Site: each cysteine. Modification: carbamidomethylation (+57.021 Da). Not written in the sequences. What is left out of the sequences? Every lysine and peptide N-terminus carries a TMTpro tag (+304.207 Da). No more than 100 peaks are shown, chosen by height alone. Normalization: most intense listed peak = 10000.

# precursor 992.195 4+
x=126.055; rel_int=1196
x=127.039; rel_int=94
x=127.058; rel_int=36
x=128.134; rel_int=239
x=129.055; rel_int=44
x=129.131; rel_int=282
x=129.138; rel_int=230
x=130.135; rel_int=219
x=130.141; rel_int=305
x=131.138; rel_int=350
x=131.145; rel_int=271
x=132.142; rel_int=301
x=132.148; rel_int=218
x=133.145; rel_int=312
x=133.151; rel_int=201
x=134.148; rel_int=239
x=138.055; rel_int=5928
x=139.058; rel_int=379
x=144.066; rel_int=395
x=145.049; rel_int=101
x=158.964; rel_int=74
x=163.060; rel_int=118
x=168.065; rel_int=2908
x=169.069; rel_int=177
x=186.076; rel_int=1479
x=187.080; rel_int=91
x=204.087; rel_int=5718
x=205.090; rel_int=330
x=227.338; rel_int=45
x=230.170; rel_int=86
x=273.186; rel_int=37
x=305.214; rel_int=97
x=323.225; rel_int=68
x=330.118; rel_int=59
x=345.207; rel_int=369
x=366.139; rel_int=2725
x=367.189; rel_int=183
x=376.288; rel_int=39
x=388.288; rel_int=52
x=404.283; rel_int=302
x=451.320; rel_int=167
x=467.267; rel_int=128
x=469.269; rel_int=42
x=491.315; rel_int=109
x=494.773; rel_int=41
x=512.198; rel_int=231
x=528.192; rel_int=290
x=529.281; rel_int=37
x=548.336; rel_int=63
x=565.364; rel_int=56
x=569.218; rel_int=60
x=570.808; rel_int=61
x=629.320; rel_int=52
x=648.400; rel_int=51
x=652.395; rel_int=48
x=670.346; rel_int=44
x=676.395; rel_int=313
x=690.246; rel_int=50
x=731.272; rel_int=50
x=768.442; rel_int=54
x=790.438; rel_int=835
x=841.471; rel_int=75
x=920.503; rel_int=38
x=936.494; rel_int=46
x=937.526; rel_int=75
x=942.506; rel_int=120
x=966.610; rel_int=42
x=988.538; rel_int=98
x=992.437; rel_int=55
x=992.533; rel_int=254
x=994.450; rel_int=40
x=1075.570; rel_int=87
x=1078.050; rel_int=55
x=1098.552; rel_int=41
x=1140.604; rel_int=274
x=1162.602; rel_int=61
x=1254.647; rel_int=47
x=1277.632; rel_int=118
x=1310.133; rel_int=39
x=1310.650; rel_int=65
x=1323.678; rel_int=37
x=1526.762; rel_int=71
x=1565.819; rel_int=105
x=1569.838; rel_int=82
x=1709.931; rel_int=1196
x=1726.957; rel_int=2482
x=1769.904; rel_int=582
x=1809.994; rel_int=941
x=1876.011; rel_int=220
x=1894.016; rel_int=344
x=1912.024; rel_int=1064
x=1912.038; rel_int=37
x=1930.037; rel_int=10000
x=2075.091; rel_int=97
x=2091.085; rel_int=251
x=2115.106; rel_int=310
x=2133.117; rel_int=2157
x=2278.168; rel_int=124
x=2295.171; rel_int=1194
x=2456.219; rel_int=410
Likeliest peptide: VSGQNPTSSNK carrying about 2239 Da of N-glycan of unsettled composition (0.90)
Neutral mass: 3964.751 Da
Peak labels: {"128.134": "reporter ion", "129.131": "reporter ion", "129.138": "reporter ion", "130.135": "reporter ion", "130.141": "reporter ion", "131.138": "reporter ion", "131.145": "reporter ion", "132.142": "reporter ion", "132.148": "reporter ion", "133.145": "reporter ion", "133.151": "reporter ion", "134.148": "reporter ion", "138.055": "ox HexNAc fragment", "139.058": "ox HexNAc fragment+i", "144.066": "ox HexNAc fragment", "168.065": "ox HexNAc-2H2O", "169.069": "ox HexNAc-2H2O+i", "186.076": "ox HexNAc-H2O", "187.080": "ox HexNAc-H2O+i", "204.087": "ox HexNAc", "205.090": "ox HexNAc+i", "305.214": "tag ion", "366.139": "ox HexHexNAc", "404.283": "b1", "451.320": "y1", "491.315": "b2", "512.198": "ox HexHexNAcFuc", "528.192": "ox Hex2HexNAc", "648.400": "a4", "676.395": "b4", "790.438": "b5", "1726.957": "Y0", "1930.037": "Y1", "2133.117": "Y2", "2295.171": "Y3"}

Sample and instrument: Source organism: Rattus norvegicus. Conditions of this sample: material: hippocampus; time: aged (70 weeks old at start); tmt mix: ethanol gavage and water gavage rats; fraction: 1. Digestion of the proteins employed trypsin. Instrument for these spectra: Q Exactive HF.